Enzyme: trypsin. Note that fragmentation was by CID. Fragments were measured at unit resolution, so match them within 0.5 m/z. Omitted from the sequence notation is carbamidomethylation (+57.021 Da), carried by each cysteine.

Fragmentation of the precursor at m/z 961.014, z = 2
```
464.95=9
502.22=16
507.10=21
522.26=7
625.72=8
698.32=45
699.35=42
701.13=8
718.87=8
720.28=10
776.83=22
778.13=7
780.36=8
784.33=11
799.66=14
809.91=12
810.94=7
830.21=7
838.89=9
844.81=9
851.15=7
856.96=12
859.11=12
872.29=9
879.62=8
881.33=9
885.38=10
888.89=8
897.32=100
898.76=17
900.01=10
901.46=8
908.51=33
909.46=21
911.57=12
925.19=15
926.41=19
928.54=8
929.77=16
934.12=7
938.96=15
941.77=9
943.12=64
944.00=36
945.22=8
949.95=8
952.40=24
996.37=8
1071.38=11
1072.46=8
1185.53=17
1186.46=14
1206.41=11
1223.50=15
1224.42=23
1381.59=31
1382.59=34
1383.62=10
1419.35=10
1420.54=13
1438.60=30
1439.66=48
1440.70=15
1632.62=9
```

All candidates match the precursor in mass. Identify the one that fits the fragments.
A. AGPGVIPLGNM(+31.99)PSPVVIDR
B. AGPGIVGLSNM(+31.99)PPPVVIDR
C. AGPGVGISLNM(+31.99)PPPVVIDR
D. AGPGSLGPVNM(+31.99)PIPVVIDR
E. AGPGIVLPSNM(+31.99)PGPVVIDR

D - AGPGSLGPVNM(+31.99)PIPVVIDR.

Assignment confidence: 90%
Ions assigned: {"502.22": "y4", "522.26": "b7-H2O", "698.32": "y6", "720.28": "y13 2+", "776.83": "y14 2+", "897.32": "y17 2+", "908.51": "y8", "909.46": "y8 isotope", "996.37": "b11-NH3", "1071.38": "y9", "1072.46": "y9 isotope", "1185.53": "y10", "1186.46": "y10 isotope", "1206.41": "b13-NH3", "1223.50": "b13", "1381.59": "y12", "1382.59": "y12 isotope", "1438.60": "y13"}